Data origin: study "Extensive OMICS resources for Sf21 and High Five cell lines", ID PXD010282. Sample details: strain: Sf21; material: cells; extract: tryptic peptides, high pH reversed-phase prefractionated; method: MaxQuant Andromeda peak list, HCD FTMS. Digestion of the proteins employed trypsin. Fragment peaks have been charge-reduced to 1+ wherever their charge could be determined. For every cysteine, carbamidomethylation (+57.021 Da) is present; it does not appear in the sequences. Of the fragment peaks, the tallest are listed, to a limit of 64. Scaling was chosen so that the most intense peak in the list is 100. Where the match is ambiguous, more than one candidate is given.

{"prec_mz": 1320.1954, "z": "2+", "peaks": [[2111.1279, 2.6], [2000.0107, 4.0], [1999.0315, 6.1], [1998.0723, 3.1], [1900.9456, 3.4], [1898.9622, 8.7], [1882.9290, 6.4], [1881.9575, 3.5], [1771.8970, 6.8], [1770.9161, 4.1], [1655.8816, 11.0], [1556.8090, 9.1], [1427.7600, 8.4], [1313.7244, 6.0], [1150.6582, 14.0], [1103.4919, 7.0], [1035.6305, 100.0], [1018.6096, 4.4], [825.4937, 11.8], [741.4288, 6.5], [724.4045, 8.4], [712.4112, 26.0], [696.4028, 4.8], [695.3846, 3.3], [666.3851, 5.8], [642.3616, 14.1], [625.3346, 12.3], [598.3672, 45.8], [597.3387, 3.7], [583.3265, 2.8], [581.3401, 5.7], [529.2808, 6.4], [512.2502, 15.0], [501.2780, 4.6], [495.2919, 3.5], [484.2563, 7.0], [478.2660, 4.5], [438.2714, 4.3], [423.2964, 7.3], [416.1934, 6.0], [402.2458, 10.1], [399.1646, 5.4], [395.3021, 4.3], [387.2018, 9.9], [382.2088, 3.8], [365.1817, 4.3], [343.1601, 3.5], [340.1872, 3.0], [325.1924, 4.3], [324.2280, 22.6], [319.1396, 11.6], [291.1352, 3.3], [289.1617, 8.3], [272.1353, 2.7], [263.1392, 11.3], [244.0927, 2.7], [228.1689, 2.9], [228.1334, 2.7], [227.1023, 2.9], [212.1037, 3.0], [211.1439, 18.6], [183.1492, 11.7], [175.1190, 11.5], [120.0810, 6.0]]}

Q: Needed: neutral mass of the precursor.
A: 2638.376 Da, found by subtracting 1.00728 from the m/z and multiplying the difference by 2.

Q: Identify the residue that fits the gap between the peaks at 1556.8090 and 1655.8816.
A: Spacing 99.0726 -> valine (V), residue mass 99.0684.

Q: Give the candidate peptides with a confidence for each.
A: FGNPLLVQDVENYDPILNPVLNR
Match confidence: 99%

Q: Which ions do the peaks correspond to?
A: {"imm F": 120.0810, "y1": 175.1190, "int PL-CO": 183.1492, "int PL": 211.1439, "int NP": 212.1037, "int VQ": 228.1334, "int QD": 244.0927, "y2-NH3": 272.1353, "y2": 289.1617, "b3": 319.1396, "int PLL": 324.2280, "int VQD": 343.1601, "int GNPL": 382.2088, "b4-NH3": 399.1646, "y3": 402.2458, "b4": 416.1934, "int PLLV": 423.2964, "int NPLL": 438.2714, "b5-NH3": 512.2502, "b5": 529.2808, "y5-NH3": 581.3401, "y5": 598.3672, "b6-NH3": 625.3346, "b6": 642.3616, "int PLLVQD": 666.3851, "y6-NH3": 695.3846, "y6": 712.4112, "b7-NH3": 724.4045, "b7": 741.4288, "y7": 825.4937, "y9-NH3": 1018.6096, "y9": 1035.6305, "y10": 1150.6582, "y11": 1313.7244, "y12": 1427.7600, "y13": 1556.8090, "y14": 1655.8816, "y15": 1770.9161, "y16": 1898.9622, "y18": 2111.1279}

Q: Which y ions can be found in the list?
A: y1, y2, y3, y5, y6, y7, y9, y10, y11, y12, y13, y14, y15, y16 and y18.

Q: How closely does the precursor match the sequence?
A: The error is +0.3 ppm relative to the theoretical m/z of 1320.1950.